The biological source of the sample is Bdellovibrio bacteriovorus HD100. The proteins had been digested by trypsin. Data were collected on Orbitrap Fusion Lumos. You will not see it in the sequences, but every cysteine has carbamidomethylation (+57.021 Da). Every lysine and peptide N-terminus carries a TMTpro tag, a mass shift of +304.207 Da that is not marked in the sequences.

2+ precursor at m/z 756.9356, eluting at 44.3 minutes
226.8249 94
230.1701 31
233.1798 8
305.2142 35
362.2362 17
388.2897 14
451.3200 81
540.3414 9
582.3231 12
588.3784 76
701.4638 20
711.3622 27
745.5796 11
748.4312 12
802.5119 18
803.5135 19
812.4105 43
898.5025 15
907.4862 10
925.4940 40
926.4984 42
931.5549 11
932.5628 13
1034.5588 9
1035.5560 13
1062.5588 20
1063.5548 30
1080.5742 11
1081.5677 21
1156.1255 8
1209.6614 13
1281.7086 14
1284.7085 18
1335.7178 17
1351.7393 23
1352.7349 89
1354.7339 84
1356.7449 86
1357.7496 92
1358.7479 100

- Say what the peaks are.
  305.2142,tag ion
362.2362,b1
451.3200,y1
582.3231,b3
588.3784,y2
701.4638,y3
711.3622,b4
748.4312,precursor-NH3^2
802.5119,y4
803.5135,y4 13C
812.4105,b5
907.4862,b6-H2O
925.4940,b6
926.4984,b6 13C
931.5549,y5
932.5628,y5 13C
1034.5588,a7
1062.5588,b7

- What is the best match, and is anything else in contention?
  GGYETLHK
How sure: 0.99

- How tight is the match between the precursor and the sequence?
  -1.8 ppm, based on a calculated m/z of 756.9369.

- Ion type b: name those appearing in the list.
  b1, b3, b4, b5, b6 and b7.

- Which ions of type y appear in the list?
  y1, y2, y3, y4 and y5.